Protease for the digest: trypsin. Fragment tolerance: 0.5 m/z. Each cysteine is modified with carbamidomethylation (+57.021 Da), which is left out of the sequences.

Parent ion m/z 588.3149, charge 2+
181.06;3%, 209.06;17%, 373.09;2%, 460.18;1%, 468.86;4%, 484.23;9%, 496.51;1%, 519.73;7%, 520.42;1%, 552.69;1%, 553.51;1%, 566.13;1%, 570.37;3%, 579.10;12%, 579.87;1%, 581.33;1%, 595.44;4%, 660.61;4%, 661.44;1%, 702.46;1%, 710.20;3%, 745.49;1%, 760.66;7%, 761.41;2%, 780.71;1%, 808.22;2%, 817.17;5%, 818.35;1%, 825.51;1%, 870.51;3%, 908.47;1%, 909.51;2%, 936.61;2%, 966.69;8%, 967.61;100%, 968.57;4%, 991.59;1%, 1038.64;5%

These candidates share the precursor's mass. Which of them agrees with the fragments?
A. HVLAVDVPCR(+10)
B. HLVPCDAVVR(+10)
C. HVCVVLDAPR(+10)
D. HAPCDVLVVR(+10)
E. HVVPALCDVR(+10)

Option D.

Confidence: firm
Annotation:
m/z 595.44: y5
m/z 870.51: y7
m/z 967.61: y8
m/z 484.23: y8++
m/z 1038.64: y9
m/z 519.73: y9++
m/z 209.06: b2
m/z 181.06: a2
m/z 579.10: precursor-H2O++
m/z 968.57: y8 13C